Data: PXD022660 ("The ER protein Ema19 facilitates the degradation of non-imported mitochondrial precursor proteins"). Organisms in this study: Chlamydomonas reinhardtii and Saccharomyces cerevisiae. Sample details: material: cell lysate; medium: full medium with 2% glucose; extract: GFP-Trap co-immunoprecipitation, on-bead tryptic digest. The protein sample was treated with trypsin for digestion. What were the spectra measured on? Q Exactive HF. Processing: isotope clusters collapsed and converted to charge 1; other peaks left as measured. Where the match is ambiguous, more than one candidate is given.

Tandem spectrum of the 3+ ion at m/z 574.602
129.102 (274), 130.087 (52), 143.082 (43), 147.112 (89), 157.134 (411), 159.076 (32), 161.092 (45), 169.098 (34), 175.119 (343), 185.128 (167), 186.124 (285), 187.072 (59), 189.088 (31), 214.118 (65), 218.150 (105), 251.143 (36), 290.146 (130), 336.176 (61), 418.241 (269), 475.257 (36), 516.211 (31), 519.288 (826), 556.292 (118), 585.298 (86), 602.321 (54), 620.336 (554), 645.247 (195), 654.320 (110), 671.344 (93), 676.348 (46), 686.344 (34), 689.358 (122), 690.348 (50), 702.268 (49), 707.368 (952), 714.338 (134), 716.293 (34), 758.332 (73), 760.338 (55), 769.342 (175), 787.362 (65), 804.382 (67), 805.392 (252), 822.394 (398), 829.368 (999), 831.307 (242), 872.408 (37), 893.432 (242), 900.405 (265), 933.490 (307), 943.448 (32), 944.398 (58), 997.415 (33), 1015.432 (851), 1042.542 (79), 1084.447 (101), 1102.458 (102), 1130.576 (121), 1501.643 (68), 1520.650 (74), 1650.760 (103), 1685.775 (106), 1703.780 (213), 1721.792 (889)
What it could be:
  ALERDEDADSTTKDR, probability 99%
PTMs: none
Monoisotopic mass: 1720.7864 Da
Share of listed intensity explained: 72%
Bonds covered: 12 of 14
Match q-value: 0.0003
Source protein: Heat shock protein 104 (HSP104, P31539)
Protein's organism: Saccharomyces cerevisiae
Neutral mass: 1720.784 Da
Peaks accounted for: a2 (157.134), DA-CO internal (159.076), ST-CO internal (161.092), y1 (175.119), b2 (185.128), DA internal (187.072), ST internal (189.088), y4-H2O++ (251.143), y2 (290.146), y3 (418.241), y4 (519.288), b5 (585.298), y5-H2O (602.321), y5 (620.336), a6 (686.344), y6-H2O (689.358), y6-NH3 (690.348), y6 (707.368), b6 (714.338), y13-H2O++ (760.338), y13++ (769.342), y7-H2O (804.382), y7 (822.394), b7 (829.368), a8 (872.408), y8 (893.432), b8 (900.405), b9-H2O (997.415), b9 (1015.432), b10-H2O (1084.447), b10 (1102.458), y13-NH3 (1520.650), y14 (1650.760), p (1721.792)